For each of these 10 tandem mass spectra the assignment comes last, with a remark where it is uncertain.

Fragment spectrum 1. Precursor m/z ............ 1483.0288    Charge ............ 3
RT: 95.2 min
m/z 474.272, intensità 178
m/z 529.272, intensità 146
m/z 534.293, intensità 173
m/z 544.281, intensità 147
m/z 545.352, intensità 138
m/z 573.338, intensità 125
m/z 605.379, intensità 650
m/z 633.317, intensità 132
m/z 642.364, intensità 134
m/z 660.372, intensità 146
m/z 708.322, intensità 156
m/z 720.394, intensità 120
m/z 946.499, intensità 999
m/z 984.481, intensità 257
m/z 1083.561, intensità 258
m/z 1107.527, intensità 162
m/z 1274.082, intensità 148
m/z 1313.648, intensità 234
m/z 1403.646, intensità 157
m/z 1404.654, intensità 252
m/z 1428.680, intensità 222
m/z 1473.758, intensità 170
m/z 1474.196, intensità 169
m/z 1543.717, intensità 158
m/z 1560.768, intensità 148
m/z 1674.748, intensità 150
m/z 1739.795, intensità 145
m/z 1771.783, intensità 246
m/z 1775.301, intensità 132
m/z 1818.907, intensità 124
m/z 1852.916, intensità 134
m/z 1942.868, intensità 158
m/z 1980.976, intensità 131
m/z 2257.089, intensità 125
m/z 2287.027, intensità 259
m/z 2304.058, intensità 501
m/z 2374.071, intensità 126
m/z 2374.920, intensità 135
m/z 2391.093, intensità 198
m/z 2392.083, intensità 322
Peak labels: y(5) at 605.379, y(6) +D at 720.394, y(8) +PE at 946.499, y(9) +H at 1083.561, y(11) +TE at 1313.648, y(12) +D at 1428.680, y(13) +D at 1543.717, y(14) +M at 1674.748, y(31) 2+ at 1771.783, y(35) 2+ at 1942.868, b(6) at 633.317, b(5)-H2O at 544.281
Best candidate: YPTSIASLAFSN[Deamidated]DGTTLAIASSYM[Oxidation]YEMDDTEHPEDGIFIR as its M+1 isotope (prob. 0.75) / YPTSIASLAFSNDGTTLAIASSYM[Oxidation]YEMDDTEHPEDGIFIR as its M+2 isotope (prob. 0.15)
The 1 Da shift has two readings: isotope or deamidation.

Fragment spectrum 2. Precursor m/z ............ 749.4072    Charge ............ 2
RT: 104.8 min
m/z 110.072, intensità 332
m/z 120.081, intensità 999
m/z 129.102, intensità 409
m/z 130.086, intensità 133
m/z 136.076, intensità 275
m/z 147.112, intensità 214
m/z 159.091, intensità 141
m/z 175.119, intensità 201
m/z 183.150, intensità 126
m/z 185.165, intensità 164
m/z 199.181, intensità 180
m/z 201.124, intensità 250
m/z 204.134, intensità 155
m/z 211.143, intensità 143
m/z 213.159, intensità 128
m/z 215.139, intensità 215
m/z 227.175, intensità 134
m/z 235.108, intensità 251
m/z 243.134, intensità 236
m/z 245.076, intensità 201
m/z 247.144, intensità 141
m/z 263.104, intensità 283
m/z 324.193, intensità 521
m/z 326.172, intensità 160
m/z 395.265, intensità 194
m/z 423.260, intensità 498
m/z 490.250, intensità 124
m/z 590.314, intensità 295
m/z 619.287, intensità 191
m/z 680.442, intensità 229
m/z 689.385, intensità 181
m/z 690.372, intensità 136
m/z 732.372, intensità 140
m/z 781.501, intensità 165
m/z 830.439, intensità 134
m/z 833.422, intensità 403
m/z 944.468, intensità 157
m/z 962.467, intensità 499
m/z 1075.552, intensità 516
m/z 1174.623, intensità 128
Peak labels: y(1) +K at 147.112, y(4) +DID at 490.250, y(5) +E at 619.287, y(6) +L at 732.372, y(7) +T at 833.422, y(8) +E at 962.467, y(9) +L at 1075.552, y(10) +V at 1174.623, b(3) +[Glu->pyro-Glu]-EIV at 324.193, b(4) +V at 423.260, y(1)-H2O at 129.102, y(1)-NH3 at 130.086, y(8)-H2O at 944.468, a(4) at 395.265
Best candidate: [Glu->pyro-Glu]-EIVVLETLEDIDK (prob. 0.70) / another sequence or form (prob. 0.30)

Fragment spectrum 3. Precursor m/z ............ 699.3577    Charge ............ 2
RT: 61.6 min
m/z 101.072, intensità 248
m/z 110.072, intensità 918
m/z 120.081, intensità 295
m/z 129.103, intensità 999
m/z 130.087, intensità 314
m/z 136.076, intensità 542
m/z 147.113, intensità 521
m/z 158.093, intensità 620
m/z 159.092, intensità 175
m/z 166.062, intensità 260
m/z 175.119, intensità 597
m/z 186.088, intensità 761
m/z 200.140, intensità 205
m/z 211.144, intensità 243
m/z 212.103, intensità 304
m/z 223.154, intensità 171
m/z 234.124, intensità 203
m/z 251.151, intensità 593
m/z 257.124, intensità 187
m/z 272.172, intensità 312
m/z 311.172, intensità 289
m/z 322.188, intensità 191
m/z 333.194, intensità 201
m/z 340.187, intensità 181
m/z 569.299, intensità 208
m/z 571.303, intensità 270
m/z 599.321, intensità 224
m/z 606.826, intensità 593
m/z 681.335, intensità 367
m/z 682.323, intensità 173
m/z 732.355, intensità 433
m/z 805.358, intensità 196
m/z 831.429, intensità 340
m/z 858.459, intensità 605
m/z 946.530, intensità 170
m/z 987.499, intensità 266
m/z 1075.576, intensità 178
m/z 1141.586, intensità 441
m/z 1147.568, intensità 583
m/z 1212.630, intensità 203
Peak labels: y(1) +K at 147.113, y(5) at 569.299, y(6) +Y at 732.355, y(7) +V at 831.429, y(10) +PNV at 1141.586, y(10) 2+ at 571.303, y(11) +A at 1212.630, y(11) 2+ at 606.826, b(2) +[Carbamidomethyl]-GA at 186.088, b(3) +A at 257.124, y(1)-H2O at 129.103, y(1)-NH3 at 130.087, a(2) at 158.093, internal-PNV at 311.172, Y immonium at 136.076
Best candidate: [Carbamidomethyl]-GAAPNVVYTYTGK (prob. 0.70) / another sequence or form (prob. 0.30)

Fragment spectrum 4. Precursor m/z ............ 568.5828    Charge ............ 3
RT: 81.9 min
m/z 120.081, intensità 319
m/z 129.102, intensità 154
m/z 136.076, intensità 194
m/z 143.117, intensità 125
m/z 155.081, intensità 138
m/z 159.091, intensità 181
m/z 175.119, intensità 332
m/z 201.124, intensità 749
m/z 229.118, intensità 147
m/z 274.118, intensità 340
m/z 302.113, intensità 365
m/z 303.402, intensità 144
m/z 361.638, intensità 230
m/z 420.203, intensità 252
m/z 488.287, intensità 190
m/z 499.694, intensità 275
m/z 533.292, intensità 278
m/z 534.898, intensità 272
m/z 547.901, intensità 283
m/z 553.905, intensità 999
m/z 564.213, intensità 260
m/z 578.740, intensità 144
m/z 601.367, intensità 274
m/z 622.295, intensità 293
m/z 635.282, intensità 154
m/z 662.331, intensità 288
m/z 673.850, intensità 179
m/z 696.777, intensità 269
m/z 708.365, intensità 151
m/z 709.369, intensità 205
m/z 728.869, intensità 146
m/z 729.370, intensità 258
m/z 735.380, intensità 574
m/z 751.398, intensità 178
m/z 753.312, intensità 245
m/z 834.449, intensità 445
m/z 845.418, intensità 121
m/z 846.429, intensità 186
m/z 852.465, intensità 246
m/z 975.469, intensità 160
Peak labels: y(1) +R at 175.119, y(3) +MN at 420.203, y(4) +I at 533.292, y(5) +E at 662.331, y(11) 2+ at 696.777, y(12) 2+ +L at 753.312, y(13) 3+ +P at 534.898, F immonium at 120.081
Best candidate: TPLSEAEFEEIMNR, carrying a calcium ion in place of two protons (+37.947 Da) at an undetermined site (prob. 0.40) / another sequence or form (prob. 0.60)

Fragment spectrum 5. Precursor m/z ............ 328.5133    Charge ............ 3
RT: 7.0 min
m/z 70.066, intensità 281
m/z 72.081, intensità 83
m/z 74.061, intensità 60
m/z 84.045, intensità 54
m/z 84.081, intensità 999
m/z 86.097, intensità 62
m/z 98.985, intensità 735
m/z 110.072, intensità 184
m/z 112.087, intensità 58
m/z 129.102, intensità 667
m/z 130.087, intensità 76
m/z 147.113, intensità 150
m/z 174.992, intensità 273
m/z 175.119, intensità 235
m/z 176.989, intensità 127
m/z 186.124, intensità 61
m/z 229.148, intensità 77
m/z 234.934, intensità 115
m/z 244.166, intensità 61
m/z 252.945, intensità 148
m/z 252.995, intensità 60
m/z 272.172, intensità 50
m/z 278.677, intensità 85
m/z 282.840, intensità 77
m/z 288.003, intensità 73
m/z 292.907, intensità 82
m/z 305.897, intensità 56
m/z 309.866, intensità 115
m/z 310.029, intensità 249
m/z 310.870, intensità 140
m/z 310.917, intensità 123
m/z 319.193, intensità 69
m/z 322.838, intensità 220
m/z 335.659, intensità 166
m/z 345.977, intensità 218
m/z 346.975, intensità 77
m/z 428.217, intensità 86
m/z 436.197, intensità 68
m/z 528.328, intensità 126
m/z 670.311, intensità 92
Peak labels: y(1) +R at 175.119, y(3) +C[Propionamide]S at 436.197, y(5) +PH at 670.311, y(5) 2+ at 335.659, y(7) 2+ +GK at 428.217, b(2) +KG at 186.124, prec-NH3 3+ at 322.838, P immonium at 70.066, K-NH3 immonium at 84.081, H immonium at 110.072, R-NH3 immonium at 112.087
Best candidate: KGKPHC[Propionamide]SR (prob. 0.75) / another sequence or form (prob. 0.25)

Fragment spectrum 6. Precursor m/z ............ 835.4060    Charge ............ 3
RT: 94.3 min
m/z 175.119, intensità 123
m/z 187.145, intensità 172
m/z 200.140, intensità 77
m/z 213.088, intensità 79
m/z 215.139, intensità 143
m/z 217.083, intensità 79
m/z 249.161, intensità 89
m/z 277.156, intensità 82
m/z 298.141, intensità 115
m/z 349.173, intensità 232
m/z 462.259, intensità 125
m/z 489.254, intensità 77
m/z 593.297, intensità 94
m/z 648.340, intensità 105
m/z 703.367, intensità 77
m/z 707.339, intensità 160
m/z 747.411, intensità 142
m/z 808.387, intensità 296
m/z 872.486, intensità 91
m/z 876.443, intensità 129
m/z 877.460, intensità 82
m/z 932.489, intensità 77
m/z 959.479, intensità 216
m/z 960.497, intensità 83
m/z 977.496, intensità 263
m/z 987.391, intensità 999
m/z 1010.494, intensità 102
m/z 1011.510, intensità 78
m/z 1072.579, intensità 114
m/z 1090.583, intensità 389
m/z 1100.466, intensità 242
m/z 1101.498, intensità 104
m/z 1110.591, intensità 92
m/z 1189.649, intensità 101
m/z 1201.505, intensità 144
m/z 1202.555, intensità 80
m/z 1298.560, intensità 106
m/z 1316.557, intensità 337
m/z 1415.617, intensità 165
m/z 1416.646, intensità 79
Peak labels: y(3) +SDK at 349.173, y(4) +L at 462.259, y(20) 2+ at 1202.555, b(5) at 648.340, b(6) +V at 747.411, b(7) +E at 876.443, b(8) +T at 977.496, b(8) 2+ at 489.254, b(9) +I at 1090.583, b(10) +V at 1189.649, b(12) 2+ +DT at 703.367, b(8)-H2O at 959.479, b(9)-H2O at 1072.579
Best candidate: VKEYQVETIVDTLC[Carbamidomethyl]TN[Deamidated]M[Oxidation]LSDK as its M+1 isotope (prob. 0.75) / VKEYQVETIVDTLC[Carbamidomethyl]TNM[Oxidation]LSDK as its M+2 isotope (prob. 0.15)
The 1 Da shift has two readings: isotope or deamidation.

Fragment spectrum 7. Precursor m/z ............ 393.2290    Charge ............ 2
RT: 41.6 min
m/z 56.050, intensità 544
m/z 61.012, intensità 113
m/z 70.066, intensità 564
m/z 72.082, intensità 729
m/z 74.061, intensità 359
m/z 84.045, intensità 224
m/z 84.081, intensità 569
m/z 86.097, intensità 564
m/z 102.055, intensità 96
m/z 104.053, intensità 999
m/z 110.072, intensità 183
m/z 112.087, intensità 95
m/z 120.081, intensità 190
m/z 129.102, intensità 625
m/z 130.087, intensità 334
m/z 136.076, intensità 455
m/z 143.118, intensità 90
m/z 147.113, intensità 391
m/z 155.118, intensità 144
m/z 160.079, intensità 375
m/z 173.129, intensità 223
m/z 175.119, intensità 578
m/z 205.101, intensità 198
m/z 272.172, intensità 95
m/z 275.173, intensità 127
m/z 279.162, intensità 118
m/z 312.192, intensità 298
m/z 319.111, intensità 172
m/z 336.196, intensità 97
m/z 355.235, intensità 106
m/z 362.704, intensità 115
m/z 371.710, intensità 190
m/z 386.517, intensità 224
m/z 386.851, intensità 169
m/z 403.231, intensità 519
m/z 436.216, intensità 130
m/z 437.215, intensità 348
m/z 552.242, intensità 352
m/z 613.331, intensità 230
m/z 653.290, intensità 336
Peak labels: y(1) +K at 147.113, y(3) +GA at 275.173, y(5) +GA at 403.231, y(1)-H2O at 129.102, y(1)-NH3 at 130.087, a(1) at 56.050, a(2) at 155.118, V immonium at 72.082, K-NH3 immonium at 84.081, L/I immonium at 86.097
Best candidate: T[Dehydrated]VSLGAGAK (prob. 0.25) / TVS[Dehydrated]LGAGAK (prob. 0.15) / another sequence or form (prob. 0.60)
Localization is not certain.

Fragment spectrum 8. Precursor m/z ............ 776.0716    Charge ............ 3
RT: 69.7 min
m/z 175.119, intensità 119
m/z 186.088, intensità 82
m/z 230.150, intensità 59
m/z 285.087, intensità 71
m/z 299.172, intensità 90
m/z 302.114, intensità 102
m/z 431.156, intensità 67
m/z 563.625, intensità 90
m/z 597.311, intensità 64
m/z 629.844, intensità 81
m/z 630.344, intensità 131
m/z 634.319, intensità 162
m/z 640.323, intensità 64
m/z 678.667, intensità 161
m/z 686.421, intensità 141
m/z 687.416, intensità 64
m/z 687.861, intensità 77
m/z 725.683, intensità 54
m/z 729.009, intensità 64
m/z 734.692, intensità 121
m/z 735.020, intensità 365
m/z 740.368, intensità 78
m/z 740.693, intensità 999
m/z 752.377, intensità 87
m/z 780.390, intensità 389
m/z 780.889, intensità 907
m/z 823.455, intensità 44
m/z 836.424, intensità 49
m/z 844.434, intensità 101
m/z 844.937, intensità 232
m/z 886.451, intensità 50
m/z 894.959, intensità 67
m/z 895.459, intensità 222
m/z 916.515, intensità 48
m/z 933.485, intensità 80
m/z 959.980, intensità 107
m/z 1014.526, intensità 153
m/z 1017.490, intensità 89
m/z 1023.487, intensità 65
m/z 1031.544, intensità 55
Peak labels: y(8) at 836.424, y(9) +P at 933.485, y(20) 2+ at 1014.526, b(2) +NA at 186.088, b(3) +L at 299.172, b(7)-H2O at 687.416
Best candidate: NALPPVLTTVN[Deamidated]GQSPPEHSAPAK (prob. 0.50) / another sequence or form (prob. 0.50)

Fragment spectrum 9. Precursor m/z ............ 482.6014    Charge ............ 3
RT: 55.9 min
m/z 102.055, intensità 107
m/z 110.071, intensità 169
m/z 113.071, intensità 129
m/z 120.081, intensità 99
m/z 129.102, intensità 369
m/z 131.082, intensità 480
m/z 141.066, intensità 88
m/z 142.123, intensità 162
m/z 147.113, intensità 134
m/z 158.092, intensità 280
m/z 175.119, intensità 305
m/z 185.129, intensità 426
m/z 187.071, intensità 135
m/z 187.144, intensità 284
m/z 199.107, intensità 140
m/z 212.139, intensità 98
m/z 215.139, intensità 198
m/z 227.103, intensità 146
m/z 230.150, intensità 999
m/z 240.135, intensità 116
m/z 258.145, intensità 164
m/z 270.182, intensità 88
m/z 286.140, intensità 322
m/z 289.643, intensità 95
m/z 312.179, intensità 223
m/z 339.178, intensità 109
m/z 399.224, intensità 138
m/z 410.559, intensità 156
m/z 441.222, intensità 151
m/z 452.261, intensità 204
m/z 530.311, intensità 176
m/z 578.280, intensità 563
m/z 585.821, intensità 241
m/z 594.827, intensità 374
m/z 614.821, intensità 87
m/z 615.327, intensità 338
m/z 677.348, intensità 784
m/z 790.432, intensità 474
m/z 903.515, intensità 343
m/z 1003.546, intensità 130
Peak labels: y(1) +R at 175.119, y(2) +H at 312.179, y(3) +E at 441.222, y(4) +H at 578.280, y(4) 2+ at 289.643, y(5) +V at 677.348, y(5) 2+ at 339.178, y(6) +I at 790.432, y(7) +L at 903.515, y(7) 2+ at 452.261, y(9) 2+ +GV at 530.311, y(10) 2+ +E at 594.827, b(2) +[Carbamidomethyl]-TV at 258.145, y(1)-NH3 at 158.092, y(10)-H2O 2+ at 585.821, b(2)-H2O at 240.135, a(1) at 131.082, a(2) at 230.150, internal-EG at 187.071, internal-GVL at 270.182, internal-VEG at 286.140, internal-EGVL at 399.224, E immonium at 102.055, H immonium at 110.071
Best candidate: [Carbamidomethyl]-TVEGVLIVHEHR (prob. 0.65) / another sequence or form (prob. 0.35)

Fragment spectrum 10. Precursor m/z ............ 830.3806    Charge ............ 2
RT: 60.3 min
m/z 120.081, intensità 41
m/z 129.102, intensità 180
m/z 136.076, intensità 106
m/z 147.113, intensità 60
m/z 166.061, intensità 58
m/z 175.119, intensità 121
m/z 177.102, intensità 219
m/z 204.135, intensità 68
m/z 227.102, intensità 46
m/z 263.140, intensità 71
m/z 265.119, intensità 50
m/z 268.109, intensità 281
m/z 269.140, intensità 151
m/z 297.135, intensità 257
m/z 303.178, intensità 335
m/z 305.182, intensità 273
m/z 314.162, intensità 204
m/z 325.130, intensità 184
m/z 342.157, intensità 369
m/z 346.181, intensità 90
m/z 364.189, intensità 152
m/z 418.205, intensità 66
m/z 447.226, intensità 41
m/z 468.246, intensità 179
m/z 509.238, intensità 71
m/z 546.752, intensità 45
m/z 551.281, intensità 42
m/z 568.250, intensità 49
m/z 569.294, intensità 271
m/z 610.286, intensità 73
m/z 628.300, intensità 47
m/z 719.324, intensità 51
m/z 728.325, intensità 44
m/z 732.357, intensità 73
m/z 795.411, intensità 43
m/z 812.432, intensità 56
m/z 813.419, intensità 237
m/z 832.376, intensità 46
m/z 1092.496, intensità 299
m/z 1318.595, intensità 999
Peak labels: y(1) +R at 175.119, y(2) +Q at 303.178, y(3) +D at 418.205, y(7) at 832.376, y(9) +PY at 1092.496, y(9) 2+ at 546.752, y(11) +PE at 1318.595, y(12) 2+ +H at 728.325, b(2) +[Carbamidomethyl]-FH at 342.157, b(4) +PE at 568.250, y(12)-H2O 2+ at 719.324, a(1) at 177.102, a(2) at 314.162, internal-PE at 227.102, F immonium at 120.081, Y immonium at 136.076
Best candidate: [Carbamidomethyl]-FHPEPYGLEDDQR (prob. 0.65) / FH[Carbamidomethyl]PEPYGLEDDQR (prob. 0.20) / another sequence or form (prob. 0.15)
Localization is not certain.

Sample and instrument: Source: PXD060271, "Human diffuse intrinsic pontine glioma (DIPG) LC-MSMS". Material from Homo sapiens was analysed. The sample: material: cells; extract: anti-Flag immunoprecipitation. The digestion used trypsin. Data were collected with HCD fragmentation on Q Exactive HF.